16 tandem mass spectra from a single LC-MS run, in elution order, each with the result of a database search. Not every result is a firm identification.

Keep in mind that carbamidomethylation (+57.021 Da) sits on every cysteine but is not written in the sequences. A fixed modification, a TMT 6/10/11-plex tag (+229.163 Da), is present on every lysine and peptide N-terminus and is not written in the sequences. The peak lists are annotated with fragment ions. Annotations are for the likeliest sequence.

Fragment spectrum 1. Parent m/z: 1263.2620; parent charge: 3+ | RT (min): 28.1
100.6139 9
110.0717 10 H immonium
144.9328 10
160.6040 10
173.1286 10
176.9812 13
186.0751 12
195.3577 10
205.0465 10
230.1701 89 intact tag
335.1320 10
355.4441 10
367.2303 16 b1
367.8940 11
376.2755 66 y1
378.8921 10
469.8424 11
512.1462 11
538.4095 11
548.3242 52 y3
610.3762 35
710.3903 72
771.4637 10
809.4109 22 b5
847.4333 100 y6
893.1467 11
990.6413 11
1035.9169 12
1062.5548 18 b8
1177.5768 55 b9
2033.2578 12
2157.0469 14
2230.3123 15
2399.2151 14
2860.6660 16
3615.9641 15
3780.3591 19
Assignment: HAEQNGPVDGQGDNPGSQAAEHGADTAVPSDGDK selected as M+1
ID confidence: low

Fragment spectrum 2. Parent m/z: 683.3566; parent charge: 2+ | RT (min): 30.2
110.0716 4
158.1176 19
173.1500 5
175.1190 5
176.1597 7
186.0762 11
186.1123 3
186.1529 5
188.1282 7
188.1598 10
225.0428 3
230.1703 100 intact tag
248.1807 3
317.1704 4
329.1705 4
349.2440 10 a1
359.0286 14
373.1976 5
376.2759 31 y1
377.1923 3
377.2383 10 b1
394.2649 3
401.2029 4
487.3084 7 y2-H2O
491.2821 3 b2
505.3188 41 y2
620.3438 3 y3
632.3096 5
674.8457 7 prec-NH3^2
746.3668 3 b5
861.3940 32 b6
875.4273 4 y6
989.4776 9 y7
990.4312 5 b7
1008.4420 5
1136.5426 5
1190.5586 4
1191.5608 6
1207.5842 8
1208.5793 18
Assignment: FND[Dehydrated]GTDEK
ID confidence: moderate
Alternatives: FNDGT[Dehydrated]DEK - very low
Positional isomers that this scan does not fully resolve.

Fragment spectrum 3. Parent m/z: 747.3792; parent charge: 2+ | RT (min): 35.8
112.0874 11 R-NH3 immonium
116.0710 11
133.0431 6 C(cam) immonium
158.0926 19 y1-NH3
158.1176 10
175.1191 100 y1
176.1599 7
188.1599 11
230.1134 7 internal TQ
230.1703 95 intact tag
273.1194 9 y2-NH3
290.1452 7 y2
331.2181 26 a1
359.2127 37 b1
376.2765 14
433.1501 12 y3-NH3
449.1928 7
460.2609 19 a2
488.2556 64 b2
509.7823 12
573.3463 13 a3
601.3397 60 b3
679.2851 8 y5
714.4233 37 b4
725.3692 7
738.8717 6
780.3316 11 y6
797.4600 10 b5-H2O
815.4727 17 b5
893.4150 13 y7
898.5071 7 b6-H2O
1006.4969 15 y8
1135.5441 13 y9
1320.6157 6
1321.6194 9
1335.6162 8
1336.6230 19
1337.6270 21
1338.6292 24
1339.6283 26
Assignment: EELLTTQCDR
ID confidence: very high
PTMs: only the fixed ones

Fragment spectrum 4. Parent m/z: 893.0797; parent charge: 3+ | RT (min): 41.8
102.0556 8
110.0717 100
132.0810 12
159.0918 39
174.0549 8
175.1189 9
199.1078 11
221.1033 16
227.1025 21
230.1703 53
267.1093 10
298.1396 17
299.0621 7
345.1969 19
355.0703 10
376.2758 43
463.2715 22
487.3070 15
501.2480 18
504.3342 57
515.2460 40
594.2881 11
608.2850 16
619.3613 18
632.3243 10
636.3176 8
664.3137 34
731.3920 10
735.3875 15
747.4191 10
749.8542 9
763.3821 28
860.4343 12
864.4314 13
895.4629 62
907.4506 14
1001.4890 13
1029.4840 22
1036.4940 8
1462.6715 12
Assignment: unassigned

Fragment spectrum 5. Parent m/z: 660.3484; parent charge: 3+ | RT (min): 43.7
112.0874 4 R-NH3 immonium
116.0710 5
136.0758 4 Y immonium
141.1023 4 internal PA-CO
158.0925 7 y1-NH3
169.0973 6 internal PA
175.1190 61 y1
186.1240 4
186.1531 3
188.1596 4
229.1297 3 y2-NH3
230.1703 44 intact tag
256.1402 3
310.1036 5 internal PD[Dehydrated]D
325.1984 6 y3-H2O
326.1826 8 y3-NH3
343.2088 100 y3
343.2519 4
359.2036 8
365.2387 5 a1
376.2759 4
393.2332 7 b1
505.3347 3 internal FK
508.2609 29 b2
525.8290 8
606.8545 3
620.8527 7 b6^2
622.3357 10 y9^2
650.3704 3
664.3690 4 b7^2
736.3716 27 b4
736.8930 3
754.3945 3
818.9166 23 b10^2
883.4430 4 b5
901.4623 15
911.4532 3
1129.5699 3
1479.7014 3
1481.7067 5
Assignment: YDLDFKSPD[Dehydrated]DPAR
ID confidence: low
Alternatives: YDLDFKSPDD[Dehydrated]PAR - low
Positional isomers that this scan does not fully resolve.

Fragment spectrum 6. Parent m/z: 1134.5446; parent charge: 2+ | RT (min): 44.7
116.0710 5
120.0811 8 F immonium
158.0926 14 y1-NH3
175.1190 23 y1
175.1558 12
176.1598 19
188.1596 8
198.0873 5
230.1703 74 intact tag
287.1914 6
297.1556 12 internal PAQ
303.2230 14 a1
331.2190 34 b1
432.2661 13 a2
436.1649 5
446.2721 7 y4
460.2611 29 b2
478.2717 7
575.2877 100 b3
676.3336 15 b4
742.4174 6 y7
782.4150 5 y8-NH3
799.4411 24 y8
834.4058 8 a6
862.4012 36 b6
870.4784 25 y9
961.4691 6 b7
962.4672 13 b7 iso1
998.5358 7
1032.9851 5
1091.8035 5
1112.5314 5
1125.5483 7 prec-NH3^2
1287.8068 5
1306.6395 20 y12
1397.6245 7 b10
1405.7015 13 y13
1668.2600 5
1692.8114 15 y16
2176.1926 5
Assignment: TEDTGEVCFQ[Deamidated]AGPAQSLAR selected as M+1
ID confidence: high
PTMs: deamidation on Q10

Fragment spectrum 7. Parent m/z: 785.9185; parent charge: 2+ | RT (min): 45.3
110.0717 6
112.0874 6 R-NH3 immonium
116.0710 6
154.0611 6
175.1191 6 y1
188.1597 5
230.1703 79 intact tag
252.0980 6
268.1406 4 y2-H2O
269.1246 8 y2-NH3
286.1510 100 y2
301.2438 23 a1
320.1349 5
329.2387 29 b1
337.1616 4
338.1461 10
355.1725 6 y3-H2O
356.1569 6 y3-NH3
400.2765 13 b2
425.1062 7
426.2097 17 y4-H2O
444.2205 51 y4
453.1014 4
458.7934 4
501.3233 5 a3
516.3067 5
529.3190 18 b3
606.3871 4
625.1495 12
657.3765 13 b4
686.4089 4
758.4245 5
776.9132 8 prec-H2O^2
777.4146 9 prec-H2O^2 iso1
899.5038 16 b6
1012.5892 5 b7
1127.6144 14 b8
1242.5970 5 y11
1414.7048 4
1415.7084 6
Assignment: VAEQELLDASE[Dehydrated]R
ID confidence: moderate
Alternatives: VAEQELLDAS[Dehydrated]ER - very low
Positional isomers that this scan does not fully resolve.

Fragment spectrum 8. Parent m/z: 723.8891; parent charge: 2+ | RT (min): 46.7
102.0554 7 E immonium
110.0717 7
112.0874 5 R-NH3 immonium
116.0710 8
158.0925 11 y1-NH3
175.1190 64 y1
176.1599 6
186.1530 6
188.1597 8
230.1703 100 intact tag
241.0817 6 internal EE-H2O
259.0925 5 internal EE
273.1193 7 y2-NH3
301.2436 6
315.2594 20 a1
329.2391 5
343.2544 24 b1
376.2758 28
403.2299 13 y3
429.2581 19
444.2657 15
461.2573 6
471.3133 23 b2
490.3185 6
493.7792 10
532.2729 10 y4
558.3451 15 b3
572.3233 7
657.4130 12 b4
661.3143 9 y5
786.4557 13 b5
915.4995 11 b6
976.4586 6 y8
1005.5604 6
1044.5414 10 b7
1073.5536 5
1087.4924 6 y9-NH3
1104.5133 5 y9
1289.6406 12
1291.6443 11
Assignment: IQSVEEELDR
ID confidence: moderate

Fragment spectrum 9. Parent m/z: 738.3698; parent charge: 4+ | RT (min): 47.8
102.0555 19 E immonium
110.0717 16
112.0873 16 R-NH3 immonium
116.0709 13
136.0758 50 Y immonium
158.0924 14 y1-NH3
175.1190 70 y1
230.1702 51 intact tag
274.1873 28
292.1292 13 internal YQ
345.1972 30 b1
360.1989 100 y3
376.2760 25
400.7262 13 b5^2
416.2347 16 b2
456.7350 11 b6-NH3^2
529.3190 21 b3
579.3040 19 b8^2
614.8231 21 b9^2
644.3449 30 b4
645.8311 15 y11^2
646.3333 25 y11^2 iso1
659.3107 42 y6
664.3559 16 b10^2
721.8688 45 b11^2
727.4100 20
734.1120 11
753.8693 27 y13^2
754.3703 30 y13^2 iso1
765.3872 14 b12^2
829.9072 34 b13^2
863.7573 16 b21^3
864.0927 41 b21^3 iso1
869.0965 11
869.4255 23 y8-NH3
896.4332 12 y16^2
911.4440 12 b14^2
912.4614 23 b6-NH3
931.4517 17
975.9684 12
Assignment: DAIDREVEAVDSEYQLARPSDANR selected as M+2
ID confidence: very high
PTMs: only the fixed ones

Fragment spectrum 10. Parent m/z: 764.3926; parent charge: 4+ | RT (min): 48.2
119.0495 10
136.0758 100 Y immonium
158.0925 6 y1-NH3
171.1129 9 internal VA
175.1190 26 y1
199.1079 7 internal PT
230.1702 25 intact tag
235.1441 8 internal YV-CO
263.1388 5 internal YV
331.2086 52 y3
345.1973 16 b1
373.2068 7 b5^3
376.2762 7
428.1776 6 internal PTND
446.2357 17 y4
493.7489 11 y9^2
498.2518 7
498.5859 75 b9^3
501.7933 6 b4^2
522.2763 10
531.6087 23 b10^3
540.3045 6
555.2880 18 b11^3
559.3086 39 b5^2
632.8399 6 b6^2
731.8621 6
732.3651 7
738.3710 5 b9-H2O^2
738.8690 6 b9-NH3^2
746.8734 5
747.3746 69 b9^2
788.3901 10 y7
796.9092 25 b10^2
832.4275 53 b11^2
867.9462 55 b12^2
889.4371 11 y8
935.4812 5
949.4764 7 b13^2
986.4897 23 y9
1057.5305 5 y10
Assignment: DHYKDFGGDVAAYVAPTNDLN[Deamidated]GVR selected as M+1
ID confidence: high
PTMs: deamidation on N21

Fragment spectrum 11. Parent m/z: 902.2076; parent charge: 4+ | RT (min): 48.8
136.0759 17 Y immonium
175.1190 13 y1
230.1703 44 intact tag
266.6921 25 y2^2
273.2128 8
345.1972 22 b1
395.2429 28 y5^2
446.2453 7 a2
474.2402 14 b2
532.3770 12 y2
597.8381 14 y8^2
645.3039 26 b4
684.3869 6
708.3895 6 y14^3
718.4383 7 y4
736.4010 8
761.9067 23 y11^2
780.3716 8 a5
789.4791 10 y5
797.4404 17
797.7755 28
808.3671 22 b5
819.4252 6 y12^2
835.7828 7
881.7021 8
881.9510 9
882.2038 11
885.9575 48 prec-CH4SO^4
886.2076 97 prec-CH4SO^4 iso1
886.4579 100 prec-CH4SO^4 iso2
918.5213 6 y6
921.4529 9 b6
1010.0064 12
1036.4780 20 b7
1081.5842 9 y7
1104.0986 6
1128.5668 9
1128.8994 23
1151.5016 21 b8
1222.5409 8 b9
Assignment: DEGNYLDDALM[Oxidation]KQDAQELYEAGEKR selected as M+1
ID confidence: very high
PTMs: oxidation on M11

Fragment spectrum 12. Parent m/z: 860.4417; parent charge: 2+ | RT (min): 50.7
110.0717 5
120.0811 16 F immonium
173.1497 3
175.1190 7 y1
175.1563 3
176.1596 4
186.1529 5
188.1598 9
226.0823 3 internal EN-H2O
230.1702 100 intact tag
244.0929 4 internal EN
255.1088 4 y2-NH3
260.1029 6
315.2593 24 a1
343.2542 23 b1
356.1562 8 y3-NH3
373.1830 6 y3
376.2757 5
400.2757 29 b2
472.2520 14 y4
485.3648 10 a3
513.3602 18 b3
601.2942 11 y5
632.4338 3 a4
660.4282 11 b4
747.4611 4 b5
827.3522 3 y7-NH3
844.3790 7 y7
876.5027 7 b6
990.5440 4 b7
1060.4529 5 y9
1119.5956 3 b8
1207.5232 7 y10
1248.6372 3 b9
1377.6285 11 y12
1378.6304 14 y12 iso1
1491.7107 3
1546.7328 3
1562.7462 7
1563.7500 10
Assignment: IGIFSENEEVTD[Dehydrated]R
ID confidence: high
PTMs: dehydration on D12

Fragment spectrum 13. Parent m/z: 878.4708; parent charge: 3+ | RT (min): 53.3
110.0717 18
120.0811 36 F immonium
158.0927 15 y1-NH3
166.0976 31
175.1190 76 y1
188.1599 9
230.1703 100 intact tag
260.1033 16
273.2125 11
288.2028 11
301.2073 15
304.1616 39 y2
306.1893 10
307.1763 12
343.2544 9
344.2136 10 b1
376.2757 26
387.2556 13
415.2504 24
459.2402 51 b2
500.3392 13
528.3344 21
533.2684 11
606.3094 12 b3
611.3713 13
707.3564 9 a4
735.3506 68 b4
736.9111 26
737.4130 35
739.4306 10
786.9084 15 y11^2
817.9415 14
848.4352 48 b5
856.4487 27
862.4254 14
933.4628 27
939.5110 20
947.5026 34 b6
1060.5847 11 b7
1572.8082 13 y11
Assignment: NDFEIVLPENAEKELEER selected as M+1
ID confidence: very high
PTMs: only the fixed ones

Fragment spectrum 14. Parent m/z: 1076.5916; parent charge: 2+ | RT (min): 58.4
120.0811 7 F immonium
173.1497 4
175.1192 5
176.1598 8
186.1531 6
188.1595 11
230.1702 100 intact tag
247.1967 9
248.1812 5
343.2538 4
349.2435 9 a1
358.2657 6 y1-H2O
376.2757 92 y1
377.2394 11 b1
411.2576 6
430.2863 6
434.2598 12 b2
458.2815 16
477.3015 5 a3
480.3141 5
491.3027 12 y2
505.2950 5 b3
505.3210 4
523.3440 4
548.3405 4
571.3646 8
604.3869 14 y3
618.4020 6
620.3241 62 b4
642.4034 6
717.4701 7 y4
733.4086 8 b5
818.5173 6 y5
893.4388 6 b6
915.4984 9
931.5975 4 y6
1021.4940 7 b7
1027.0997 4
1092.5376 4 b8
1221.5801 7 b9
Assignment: FGADICQAELTIIDK
ID confidence: very high
PTMs: only the fixed ones

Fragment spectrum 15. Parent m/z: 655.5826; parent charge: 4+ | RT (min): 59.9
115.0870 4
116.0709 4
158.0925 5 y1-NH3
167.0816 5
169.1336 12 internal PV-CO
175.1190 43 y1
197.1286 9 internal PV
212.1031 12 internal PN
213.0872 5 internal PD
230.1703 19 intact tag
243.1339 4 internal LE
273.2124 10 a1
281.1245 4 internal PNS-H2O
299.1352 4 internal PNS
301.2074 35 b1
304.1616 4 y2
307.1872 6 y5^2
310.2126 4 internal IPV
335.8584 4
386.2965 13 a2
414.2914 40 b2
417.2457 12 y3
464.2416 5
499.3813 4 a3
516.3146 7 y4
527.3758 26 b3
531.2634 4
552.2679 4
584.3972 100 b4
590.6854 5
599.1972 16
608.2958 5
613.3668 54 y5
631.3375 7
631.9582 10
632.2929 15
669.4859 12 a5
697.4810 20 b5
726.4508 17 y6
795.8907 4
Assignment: AILGLPNSVEEMCPDIPVLER plus a calcium ion in place of two protons (+37.947 Da), site not determined
ID confidence: high

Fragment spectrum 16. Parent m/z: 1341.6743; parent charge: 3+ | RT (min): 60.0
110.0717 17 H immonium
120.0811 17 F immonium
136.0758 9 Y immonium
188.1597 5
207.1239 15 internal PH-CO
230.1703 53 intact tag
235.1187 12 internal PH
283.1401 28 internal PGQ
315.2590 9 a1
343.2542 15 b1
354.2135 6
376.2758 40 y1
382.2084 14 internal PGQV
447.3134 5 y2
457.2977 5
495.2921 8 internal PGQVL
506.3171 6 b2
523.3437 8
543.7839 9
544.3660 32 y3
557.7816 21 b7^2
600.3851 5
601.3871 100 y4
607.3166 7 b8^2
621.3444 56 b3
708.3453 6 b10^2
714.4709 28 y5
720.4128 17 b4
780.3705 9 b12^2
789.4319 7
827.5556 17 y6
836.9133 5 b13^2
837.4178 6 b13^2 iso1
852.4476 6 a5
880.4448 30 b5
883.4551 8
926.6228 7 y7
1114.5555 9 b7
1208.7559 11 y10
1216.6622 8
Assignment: LYDVCPHVSDSGLFFDDSYGFYPGQVLIGPAK selected as M+1
ID confidence: very high
PTMs: only the fixed ones

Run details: Sample organism: Mus musculus. Digestion was done with trypsin. Fragmentation: HCD; instrument: Q Exactive.